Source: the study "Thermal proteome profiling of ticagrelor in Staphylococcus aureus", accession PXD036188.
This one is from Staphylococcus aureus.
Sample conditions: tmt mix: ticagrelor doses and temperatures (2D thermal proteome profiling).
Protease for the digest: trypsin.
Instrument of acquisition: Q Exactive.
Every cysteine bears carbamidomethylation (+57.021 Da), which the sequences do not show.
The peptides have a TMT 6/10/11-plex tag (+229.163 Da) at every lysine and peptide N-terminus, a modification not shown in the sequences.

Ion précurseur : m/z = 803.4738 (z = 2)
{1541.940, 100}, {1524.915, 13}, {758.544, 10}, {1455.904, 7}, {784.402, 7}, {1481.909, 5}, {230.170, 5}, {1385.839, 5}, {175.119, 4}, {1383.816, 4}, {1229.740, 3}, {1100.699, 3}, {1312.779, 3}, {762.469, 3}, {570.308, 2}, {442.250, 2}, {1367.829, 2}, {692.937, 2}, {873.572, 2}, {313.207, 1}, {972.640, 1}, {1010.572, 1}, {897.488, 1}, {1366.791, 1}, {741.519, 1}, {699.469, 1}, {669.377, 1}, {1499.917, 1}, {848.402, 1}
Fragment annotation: 175.12 y1, 230.17 tag ion, 442.25 b2-CH4SO, 570.31 b3-CH4SO, 669.38 b4-CH4SO, 741.52 y4-NH3, 758.54 y4, 784.40 b5-CH4SO, 848.40 b5, 873.57 y5, 897.49 b6-CH4SO, 972.64 y6, 1010.57 b7-CH4SO, 1100.70 y7, 1229.74 y8, 1367.83 b8-CH4SO
Sequence: M[Oxidation]EQVDLIKR
ID confidence: highly likely
Mods: oxidation on M1; Precursor mass error: +0.3 ppm; Explained intensity: 24%; Source protein: HTH-type transcriptional regulator MgrA (mgrA, P0C1S0); Position in protein: 76-84